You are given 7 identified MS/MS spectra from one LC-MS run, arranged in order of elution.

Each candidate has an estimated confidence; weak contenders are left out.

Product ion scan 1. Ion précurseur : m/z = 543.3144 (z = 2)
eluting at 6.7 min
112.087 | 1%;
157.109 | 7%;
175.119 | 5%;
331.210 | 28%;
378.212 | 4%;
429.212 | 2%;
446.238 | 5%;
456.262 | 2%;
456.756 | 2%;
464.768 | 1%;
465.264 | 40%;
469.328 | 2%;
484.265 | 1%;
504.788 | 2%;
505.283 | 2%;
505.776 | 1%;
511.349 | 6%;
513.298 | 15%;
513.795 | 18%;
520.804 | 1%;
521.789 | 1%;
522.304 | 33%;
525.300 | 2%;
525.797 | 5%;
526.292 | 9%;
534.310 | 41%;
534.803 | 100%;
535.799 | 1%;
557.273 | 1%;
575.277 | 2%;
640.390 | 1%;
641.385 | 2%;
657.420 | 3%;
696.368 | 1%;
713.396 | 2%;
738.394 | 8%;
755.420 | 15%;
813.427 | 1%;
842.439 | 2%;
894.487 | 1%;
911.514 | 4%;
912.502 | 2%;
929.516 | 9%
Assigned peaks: y1 (175.119); y3 (331.210); y4 (446.238); y5 (575.277); y8 (929.516); y8(2+) (465.264); b4 (511.349); b5 (640.390); b6 (755.420); b6(2+) (378.212); b8 (911.514); b8(2+) (456.262); y1-18 (157.109); y4-17 (429.212); y5-18 (557.273); y7-17 (813.427); y8-17 (912.502); y8-17(2+) (456.756); b6-17 (738.394); b8-17 (894.487); p-18(2+) (534.310); p-17(2+) (534.803); R-17 immonium (112.087)
Peptide call: RVVREDVGR
Chance of being right: 99%
Next best: nothing close
Theoretical neutral mass: 1084.6101 Da; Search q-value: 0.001; Protein match: NADPH-dependent glutamate synthase beta chain (SAMN02745219_00284, A0A1M6B2G6)

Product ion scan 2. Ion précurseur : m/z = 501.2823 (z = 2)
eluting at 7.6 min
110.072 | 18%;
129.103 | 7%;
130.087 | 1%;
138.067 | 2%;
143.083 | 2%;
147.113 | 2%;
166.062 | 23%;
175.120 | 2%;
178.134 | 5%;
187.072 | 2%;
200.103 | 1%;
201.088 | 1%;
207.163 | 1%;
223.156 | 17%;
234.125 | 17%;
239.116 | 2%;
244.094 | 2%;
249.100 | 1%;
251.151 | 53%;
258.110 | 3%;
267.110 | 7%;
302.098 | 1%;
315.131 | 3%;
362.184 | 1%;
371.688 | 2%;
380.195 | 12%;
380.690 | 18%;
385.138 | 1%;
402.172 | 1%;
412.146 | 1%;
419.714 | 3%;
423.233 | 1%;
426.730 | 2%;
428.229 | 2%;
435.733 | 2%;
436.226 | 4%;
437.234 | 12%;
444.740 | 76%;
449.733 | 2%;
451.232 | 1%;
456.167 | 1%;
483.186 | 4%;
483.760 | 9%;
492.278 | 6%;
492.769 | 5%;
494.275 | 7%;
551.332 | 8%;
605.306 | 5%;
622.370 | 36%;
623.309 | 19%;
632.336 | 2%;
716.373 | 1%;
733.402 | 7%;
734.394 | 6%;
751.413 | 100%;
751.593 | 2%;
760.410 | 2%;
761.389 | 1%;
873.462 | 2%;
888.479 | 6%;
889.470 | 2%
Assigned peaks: y1 (147.113); y4 (551.332); y5 (622.370); y6 (751.413); y7 (888.479); y7(2+) (444.740); b2 (251.151); b3 (380.195); b4 (451.232); b7(2+) (428.229); y1-18 (129.103); y1-17 (130.087); y6-18 (733.402); y7-18(2+) (435.733); y7-17(2+) (436.226); b3-18 (362.184); b7-17(2+) (419.714); a2 (223.156); a4 (423.233); p-18(2+) (492.278); p-17(2+) (492.769); int(EA) (201.088); int(HE-28) (239.116); int(HE-18) (249.100); int(HE) (267.110); H immonium (110.072)
Peptide call: LHEATFRK
Chance of being right: 99%
Next best: nothing close
Theoretical neutral mass: 1000.5454 Da; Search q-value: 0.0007

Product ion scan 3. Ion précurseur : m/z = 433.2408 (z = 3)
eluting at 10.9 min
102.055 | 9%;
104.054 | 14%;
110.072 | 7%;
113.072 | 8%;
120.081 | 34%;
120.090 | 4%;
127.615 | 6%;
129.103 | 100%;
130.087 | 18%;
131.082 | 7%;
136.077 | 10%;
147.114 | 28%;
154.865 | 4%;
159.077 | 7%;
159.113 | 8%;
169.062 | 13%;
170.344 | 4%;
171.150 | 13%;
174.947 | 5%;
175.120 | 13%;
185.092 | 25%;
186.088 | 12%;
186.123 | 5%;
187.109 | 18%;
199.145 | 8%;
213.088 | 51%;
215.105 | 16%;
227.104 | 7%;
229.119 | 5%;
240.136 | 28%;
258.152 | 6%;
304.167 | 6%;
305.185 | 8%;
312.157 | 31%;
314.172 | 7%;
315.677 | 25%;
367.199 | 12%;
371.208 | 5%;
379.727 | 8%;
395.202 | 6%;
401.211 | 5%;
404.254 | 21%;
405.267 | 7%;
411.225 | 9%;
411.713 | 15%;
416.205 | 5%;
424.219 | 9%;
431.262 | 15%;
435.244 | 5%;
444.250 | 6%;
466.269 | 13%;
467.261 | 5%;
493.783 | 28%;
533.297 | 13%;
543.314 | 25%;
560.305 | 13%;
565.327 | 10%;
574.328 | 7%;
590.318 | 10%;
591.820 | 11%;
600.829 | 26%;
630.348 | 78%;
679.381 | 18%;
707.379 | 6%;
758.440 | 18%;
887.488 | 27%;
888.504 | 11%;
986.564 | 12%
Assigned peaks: y1 (147.114); y3 (305.185); y4 (404.254); y5 (533.297); y6 (630.348); y6(2+) (315.677); y7 (758.440); y7(2+) (379.727); y8 (887.488); y8(2+) (444.250); y9 (986.564); y9(2+) (493.783); y10(2+) (543.314); y11(2+) (600.829); b2 (213.088); b3 (312.157); b4 (411.225); y1-18 (129.103); y1-17 (130.087); y7-17(2+) (371.208); y8-18(2+) (435.244); y11-18(2+) (591.820); a2 (185.092); int(GT-28) (131.082); int(GT) (159.077); int(VV-28) (171.150); int(DV-28) (187.109); int(VV) (199.145); int(DV) (215.105); int(PE) (227.104); int(VE) (229.119); int(DVV) (314.172); E immonium (102.055)
Peptide call: PDVVEKPEVGTK
Chance of being right: 99%
Next best: nothing close
Theoretical neutral mass: 1296.6925 Da; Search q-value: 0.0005; Protein match: Uncharacterized protein (SAMN02745219_00928, A0A1M6DIP3)

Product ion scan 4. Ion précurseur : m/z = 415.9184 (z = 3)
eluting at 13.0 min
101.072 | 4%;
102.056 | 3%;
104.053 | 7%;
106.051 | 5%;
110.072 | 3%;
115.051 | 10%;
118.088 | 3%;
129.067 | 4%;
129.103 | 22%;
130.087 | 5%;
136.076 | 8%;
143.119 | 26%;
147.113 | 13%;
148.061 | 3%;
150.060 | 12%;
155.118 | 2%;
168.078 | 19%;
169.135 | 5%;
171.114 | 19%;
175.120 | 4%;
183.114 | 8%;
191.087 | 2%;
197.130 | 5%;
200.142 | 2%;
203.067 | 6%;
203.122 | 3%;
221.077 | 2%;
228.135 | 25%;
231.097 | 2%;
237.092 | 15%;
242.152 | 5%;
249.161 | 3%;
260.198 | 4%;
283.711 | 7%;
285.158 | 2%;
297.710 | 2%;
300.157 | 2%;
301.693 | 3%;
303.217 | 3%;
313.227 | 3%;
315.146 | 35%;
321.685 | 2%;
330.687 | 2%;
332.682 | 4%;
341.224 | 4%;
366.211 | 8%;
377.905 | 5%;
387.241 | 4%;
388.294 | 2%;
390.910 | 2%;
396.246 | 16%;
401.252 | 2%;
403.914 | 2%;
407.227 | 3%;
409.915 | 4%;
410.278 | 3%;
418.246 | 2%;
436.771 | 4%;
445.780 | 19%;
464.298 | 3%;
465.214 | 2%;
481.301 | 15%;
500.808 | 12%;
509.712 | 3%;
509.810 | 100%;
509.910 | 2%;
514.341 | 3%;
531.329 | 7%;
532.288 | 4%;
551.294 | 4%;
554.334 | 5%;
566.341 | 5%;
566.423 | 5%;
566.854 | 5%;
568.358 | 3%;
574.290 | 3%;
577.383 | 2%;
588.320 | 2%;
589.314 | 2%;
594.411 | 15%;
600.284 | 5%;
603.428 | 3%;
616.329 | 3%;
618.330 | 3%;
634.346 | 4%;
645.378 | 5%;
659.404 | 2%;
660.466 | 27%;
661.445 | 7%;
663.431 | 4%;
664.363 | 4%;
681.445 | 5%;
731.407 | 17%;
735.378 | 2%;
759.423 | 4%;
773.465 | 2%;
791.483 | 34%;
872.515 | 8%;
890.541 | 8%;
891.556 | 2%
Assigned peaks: y1 (147.113); y2 (260.198); y3 (388.294); y5 (603.428); y7 (791.483); y7(2+) (396.246); y8(2+) (445.780); y9(2+) (481.301); y10(2+) (509.810); y11(3+) (377.905); b2 (115.051); b3 (228.135); b4 (285.158); y1-18 (129.103); y1-17 (130.087); y7-18(2+) (387.241); y8-18(2+) (436.771); y10-18(2+) (500.808); a3 (200.142); p-18(3+) (409.915); int(LGA) (242.152); int(GSKK) (401.252); M immonium (104.053)
Peptide call: GGLGAVMGSKKIK
Chance of being right: 99%
Next best: nothing close
Theoretical neutral mass: 1244.7275 Da; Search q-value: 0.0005; Protein match: Aldehyde:ferredoxin oxidoreductase (SAMN02745219_01163, A0A1M6EA57)

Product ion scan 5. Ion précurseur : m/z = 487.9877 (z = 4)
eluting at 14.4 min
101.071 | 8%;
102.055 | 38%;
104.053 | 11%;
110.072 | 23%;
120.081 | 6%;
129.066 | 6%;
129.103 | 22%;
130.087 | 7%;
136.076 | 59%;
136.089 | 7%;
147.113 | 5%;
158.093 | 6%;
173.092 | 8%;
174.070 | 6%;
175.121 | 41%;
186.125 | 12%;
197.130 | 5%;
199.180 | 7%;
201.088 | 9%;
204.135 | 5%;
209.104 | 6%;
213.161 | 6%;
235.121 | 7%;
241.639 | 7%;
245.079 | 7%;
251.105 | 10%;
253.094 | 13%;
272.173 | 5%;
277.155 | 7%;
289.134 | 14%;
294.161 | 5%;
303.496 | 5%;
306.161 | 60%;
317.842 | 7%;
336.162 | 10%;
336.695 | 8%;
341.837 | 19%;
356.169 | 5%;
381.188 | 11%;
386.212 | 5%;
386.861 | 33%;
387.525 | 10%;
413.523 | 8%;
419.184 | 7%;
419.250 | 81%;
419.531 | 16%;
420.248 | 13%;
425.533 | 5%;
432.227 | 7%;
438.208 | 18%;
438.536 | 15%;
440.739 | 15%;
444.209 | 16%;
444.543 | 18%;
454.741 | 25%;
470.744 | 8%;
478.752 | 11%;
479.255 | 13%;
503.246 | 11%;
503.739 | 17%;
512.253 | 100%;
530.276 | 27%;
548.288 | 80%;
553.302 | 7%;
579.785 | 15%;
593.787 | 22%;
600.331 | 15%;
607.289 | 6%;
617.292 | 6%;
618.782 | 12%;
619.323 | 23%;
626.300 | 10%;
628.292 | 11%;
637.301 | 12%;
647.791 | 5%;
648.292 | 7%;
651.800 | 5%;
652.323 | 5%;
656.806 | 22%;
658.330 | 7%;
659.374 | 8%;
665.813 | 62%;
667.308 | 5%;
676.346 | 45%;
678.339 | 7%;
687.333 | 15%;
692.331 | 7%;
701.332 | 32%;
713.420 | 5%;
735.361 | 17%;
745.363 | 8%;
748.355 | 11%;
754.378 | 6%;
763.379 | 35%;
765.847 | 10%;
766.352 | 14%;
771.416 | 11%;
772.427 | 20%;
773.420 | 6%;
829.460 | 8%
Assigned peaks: y1 (175.121); y2 (306.161); y3 (419.250); y4 (548.288); y5 (619.323); y6 (676.346); y7 (763.379); b4 (553.302); b4(2+) (277.155); b6 (771.416); b6(2+) (386.212); b7(2+) (454.741); b7(3+) (303.496); b8(2+) (512.253); b8(3+) (341.837); b9(2+) (593.787); b10(2+) (637.301); b11(2+) (665.813); b11(3+) (444.209); b12(2+) (701.332); b13(2+) (765.847); y1-17 (158.093); y2-17 (289.134); y4-18 (530.276); y6-18 (658.330); y7-18 (745.363); b6-17 (754.378); b8-18(2+) (503.246); b8-17(2+) (503.739); b10-18(2+) (628.292); b11-18(2+) (656.806); b12-18(2+) (692.331); int(GA-28) (101.071); int(GA) (129.066); int(AE-28) (173.092); int(AE) (201.088); int(AH) (209.104); int(YS) (251.105); int(HD) (253.094); E immonium (102.055); M immonium (104.053); H immonium (110.072); F immonium (120.081); Y immonium (136.076); b11(3+)+i (444.543); b13(2+)+i (766.352)
Peptide call: KRMHFAHDYSGAEIMR
Chance of being right: 99%
Next best: nothing close
Theoretical neutral mass: 1947.9196 Da; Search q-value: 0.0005

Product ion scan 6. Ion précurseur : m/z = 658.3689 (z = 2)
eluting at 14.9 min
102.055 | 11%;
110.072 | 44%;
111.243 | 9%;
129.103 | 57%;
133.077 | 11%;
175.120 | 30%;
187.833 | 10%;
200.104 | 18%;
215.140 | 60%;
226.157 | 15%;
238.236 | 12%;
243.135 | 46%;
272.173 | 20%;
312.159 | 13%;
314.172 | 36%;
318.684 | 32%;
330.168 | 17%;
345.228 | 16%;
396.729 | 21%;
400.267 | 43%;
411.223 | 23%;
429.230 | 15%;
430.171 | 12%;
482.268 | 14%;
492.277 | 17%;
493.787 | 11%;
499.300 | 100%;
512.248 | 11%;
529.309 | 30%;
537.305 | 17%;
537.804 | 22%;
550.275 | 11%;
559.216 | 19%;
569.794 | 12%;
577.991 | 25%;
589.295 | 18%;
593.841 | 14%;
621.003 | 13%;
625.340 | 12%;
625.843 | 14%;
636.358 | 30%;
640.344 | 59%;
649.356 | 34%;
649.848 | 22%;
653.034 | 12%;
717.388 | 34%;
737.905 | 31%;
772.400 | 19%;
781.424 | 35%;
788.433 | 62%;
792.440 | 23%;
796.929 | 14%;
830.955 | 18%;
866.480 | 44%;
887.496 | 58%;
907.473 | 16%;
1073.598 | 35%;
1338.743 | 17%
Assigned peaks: y1 (175.120); y3 (345.228); y5 (589.295); y6 (717.388); y7 (788.433); y8 (887.496); y9(2+) (493.787); y10 (1073.598); y10(2+) (537.305); y11(2+) (593.841); b2 (243.135); b3 (330.168); b4 (429.230); b3-18 (312.159); b4-18 (411.223); a1 (102.055); a2 (215.140); p-18(2+) (649.356); p-17(2+) (649.848)
Peptide call: EISVVAKEDVAR
Chance of being right: 99%
Next best: nothing close
Theoretical neutral mass: 1314.7143 Da; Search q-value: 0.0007; Protein match: Heat induced stress protein YflT (SAMN02745219_03046, A0A1M6L476)

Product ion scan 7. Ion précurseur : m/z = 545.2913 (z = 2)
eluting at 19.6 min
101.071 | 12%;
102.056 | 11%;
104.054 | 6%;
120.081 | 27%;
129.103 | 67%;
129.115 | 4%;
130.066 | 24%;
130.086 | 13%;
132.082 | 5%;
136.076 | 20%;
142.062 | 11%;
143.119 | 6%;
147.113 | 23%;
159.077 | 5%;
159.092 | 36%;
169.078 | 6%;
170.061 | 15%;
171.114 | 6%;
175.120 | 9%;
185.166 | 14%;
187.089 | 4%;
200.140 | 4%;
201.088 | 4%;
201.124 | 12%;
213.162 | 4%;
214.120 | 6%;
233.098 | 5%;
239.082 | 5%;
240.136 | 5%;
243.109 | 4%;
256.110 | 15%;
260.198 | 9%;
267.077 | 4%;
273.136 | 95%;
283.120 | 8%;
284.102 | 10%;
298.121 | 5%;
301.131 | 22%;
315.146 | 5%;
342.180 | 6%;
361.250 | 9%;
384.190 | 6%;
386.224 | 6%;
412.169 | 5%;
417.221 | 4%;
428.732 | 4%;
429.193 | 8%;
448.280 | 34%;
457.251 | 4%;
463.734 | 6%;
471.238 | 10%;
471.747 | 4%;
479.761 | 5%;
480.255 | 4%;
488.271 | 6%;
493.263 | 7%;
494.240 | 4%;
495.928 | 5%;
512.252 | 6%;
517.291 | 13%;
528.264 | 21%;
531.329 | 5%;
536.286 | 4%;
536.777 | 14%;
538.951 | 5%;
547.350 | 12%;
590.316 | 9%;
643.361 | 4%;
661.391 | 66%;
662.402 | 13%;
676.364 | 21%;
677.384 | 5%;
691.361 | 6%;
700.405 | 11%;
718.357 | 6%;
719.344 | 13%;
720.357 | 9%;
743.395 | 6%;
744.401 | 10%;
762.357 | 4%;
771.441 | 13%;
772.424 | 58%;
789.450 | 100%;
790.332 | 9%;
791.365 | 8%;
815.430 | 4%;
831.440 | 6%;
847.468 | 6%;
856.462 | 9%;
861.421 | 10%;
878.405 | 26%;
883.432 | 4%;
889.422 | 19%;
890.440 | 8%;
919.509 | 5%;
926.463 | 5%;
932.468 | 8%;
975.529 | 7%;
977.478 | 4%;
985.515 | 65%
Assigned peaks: y1 (147.113); y2 (260.198); y3 (361.250); y4 (448.280); y5 (547.350); y6 (661.391); y7 (789.450); y8 (975.529); y8(2+) (488.271); b2 (301.131); b3 (429.193); y1-18 (129.103); y1-17 (130.086); y7-18 (771.441); y7-17 (772.424); y7-18(2+) (386.224); y8-17(2+) (479.761); b2-18 (283.120); b2-17 (284.102); b3-17 (412.169); a2 (273.136); p-18(2+) (536.286); p-17(2+) (536.777); int(NV) (214.120); int(QN) (243.109); int(WQ) (315.146); int(QNV) (342.180); int(WQNV) (528.264); Q immonium (101.071); W immonium (159.092)
Peptide call: NWQNVSTIK
Chance of being right: 99%
Next best: nothing close
Theoretical neutral mass: 1088.5615 Da; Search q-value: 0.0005; Protein match: Starch/carbohydrate-binding module (Family 53) (SAMN02745219_01988, A0A1M6HEF0)

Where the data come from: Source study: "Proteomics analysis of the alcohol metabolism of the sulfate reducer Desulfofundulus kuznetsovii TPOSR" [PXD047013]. Species of origin: Desulfofundulus sp. TPOSR. Conditions of this sample: strain: TPOSR (DSM 110707); genome: GCF_011393055.1; material: cells; treatment: methanol (20 mM) as electron donor; time: mid-exponential phase. Digestion was done with trypsin. Precursors were fragmented using HCD; instrument: Orbitrap Exploris 480.